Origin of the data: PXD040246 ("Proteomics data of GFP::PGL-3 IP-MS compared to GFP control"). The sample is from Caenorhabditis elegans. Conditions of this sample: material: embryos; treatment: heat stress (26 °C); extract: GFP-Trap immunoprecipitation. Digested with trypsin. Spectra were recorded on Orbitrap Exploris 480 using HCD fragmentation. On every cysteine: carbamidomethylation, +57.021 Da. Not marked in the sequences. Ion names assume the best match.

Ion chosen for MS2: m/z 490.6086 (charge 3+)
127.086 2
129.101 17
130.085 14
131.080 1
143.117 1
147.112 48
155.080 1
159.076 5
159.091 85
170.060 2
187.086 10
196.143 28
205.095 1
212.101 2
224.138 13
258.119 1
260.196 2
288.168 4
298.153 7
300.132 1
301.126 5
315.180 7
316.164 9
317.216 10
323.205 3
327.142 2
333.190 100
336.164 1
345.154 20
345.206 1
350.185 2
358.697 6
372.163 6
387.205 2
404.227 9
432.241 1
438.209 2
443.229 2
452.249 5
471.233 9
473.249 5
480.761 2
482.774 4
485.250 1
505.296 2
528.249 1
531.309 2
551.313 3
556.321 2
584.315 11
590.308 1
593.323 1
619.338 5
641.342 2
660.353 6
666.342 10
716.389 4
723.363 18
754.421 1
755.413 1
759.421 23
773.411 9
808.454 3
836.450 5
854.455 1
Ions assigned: 147.11 = y1, 260.20 = y2, 505.30 = y5, 619.34 = y6, 716.39 = y7, 358.70 = y7++, 773.41 = y8, 387.21 = y8++, 301.13 = b2, 372.16 = b3, 471.23 = b4, 584.32 = b5, 754.42 = b7, 129.10 = y1-H2O, 130.09 = y1-NH3, 350.19 = y7-NH3++, 556.32 = a5
Call: YHAVIIGPNGSTIK, firm
Modified residues: none
Error: +0.1 ppm
Intensity explained: 25%
Backbone bonds with an ion: 10 of 13
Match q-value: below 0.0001
Precursor neutral mass: 1468.804 Da
Residues whose order the peaks leave open: Y1-H2, G10-T12